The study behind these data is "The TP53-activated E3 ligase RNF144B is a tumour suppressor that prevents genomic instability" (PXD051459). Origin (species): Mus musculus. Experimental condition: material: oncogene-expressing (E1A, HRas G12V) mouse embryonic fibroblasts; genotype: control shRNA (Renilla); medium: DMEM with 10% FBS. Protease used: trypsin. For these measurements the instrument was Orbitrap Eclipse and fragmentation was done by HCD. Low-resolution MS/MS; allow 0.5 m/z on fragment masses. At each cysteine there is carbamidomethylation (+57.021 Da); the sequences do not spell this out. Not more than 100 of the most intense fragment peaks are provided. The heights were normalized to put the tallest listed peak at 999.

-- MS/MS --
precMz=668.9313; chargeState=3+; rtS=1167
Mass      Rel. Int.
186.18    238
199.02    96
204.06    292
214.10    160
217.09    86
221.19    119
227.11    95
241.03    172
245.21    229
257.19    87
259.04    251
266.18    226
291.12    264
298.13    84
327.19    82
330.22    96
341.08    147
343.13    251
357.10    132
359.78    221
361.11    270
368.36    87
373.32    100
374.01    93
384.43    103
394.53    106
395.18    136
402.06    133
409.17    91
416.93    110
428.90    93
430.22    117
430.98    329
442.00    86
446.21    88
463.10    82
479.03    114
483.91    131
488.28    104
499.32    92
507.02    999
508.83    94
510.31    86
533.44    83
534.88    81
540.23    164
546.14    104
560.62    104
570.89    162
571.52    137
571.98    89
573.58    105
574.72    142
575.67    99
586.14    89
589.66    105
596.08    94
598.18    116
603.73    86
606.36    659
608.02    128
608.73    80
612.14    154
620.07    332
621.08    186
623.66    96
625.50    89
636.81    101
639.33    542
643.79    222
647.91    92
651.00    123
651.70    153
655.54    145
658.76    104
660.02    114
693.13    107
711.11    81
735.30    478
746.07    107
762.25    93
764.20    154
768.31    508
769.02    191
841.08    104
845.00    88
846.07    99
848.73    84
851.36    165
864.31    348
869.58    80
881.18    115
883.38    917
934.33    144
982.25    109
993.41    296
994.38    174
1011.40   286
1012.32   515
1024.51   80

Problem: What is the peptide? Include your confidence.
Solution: HQEDEEDEEEEVSESGK
Confidence: 99%

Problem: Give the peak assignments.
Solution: 204.06: y(2), 266.18: b(2), 291.12: y(3), 395.18: b(3), 507.02: y(5) or b(8)++, 510.31: b(4), 606.36: y(6), 639.33: b(5), 735.30: y(7), 768.31: b(6), 864.31: y(8), 883.38: b(7), 934.33: y(16)++, 993.41: y(9), 994.38: y(9) isotope, 1012.32: b(8)

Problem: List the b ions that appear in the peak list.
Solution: b2, b3, b4, b5, b6, b7 and b8.

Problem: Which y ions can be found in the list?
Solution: y2, y3, y6, y7, y8, y9 and y16.

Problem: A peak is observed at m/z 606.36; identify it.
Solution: m/z 606.36 is due to y(6), that is, the last 6 residues (VSESGK), charge 1+.

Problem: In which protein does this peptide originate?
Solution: Pre-mRNA-splicing factor ATP-dependent RNA helicase DHX16 (Dhx16, Q921Y1), residues 131 to 147 (shared; other genes: 1).